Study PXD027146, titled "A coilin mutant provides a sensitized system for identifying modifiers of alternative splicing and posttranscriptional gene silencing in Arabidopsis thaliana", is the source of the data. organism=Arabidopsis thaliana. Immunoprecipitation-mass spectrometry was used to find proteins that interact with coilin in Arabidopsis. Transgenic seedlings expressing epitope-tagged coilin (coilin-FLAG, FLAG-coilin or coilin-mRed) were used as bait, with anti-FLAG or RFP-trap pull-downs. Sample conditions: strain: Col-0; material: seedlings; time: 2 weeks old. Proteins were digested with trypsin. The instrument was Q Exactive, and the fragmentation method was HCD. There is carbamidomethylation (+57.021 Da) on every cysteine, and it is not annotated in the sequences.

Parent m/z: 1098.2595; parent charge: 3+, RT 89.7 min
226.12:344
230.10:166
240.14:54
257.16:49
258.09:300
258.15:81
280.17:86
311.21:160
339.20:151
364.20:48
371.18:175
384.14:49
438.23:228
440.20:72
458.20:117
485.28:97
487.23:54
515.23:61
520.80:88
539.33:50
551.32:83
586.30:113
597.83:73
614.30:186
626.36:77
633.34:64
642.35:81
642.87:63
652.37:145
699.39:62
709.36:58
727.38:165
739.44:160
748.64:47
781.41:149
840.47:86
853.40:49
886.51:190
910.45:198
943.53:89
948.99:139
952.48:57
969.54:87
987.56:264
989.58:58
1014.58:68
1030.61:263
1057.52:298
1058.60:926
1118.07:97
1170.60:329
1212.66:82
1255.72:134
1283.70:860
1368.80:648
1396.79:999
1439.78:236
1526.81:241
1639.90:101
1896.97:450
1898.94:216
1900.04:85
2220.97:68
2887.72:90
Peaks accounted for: 1396.79: b13, 1058.60: b9, 1283.70: b12, 1368.80: a13, 1896.97: y16, 226.12: int(APG), 1170.60: y9, 258.09: int(PC), 1057.52: y8, 987.56: b8, 1030.61: a9, 1526.81: y13, 1439.78: y12, 438.23: y3, 910.45: y7, 886.51: b7, 614.30: int(PCLSGV), 371.18: int(LPC), 230.10: int(PC-CO), 739.44: b6, 339.20: int(PGAL), 781.41: y6, 652.37: y5, 948.99: y16^2, 1255.72: a12, 458.20: int(PCLS), 1639.90: y14, 485.28: b8-H2O^2, 1118.07: y20^2, 520.80: b9-H2O^2, 969.54: b8-H2O, 551.32: y4, 1212.66: b11, 258.15: y2-NH3, 642.35: b12^2, 626.36: b5, 597.83: b11-H2O^2, 633.34: y10-H2O^2, 515.23: int(PCLSG), 257.16: y2-H2O
What it could be:
#1 NLRELLFTAPGALPCLSGVILFEETLYQK [high, 98%]
Elemental formula: C152H242N36O43S | Bonds covered: 18 of 28 | Observed mass: 3291.757 Da | Residues the ladder does not order: N1-L5, P10-G11, P14-C15, G18-I20, Y27-K29